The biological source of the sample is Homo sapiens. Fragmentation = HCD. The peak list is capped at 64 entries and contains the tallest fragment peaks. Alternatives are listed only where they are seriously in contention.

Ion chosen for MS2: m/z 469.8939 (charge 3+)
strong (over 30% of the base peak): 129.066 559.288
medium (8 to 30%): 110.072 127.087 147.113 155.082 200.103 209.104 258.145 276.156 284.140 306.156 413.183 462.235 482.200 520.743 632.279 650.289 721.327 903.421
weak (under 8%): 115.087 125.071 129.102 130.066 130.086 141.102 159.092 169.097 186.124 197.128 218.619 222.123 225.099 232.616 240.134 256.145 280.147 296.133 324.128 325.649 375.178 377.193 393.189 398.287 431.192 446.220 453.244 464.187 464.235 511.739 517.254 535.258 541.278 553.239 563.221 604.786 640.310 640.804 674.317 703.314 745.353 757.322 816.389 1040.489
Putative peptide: GAAPAHSAADPWEK 99%
Molecular formula: C62H90N18O20; Intensity explained: 68%; From protein: Protein PIMREG (PIMREG, Q9BSJ6); Organism: Homo sapiens; Observed mass: 1406.660 Da
Marked peaks: imm. H 110.072 | b2 129.066 | y1-H2O 129.102 | y2-NH3(2+) 130.066 | y1-NH3 130.086 | internal AP-CO 141.102 | y1 147.113 | imm. W 159.092 | internal AP 169.097 | b3 200.103 | internal AH 209.104 | internal HS 225.099 | internal AAP 240.134 | internal PW-CO 256.145 | y2-H2O 258.145 | y2 276.156 | y4(2+) 280.147 | internal PW 284.140 | internal PAH 306.156 | internal APAH 377.193 | internal PAHS 393.189 | internal PWE 413.183 | y3 462.235 | y9-H2O(2+) 511.739 | y9(2+) 520.743 | y4-H2O 541.278 | y4 559.288 | y11(2+) 604.786 | y12(2+) 640.310 | y5 674.317 | y6 745.353 | y7 816.389 | y8 903.421 | y9 1040.489